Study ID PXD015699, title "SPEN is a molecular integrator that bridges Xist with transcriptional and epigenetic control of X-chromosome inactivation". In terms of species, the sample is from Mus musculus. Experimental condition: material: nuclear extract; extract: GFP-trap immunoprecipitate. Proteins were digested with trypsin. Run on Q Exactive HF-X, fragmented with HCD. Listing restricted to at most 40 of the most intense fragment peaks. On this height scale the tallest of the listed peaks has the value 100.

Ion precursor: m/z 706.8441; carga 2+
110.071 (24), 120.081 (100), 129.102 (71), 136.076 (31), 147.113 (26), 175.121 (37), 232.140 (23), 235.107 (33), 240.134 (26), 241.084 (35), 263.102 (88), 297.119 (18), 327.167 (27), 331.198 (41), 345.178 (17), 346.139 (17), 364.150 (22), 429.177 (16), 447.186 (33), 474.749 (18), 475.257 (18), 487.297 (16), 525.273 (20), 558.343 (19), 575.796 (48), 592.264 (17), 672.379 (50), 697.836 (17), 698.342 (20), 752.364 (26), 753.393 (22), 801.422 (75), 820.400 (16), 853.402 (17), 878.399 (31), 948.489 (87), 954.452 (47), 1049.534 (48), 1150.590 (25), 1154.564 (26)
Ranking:
1. FDTTFENARPSK [0.99]
Mods: none; Chemical formula: C62H93N17O21; Mass error: +0.3 ppm; Order not fixed by the main ion series: F1-D2, N7-A8, P10-S11
Ion assignments:
y1	147.113
y3	331.198
y4	487.297
y6	672.379
y7	801.422
y8	948.489
y8^2+	474.749
y9	1049.534
y9^2+	525.273
y10	1150.590
y10^2+	575.796
b2	263.102
b3	364.150
y1-H2O	129.102
b3-H2O	346.139
b4-H2O	447.186
a2	235.107
parent-H2O^2+	697.836
F immonium	120.081
parent-H2O^2+ iso1	698.342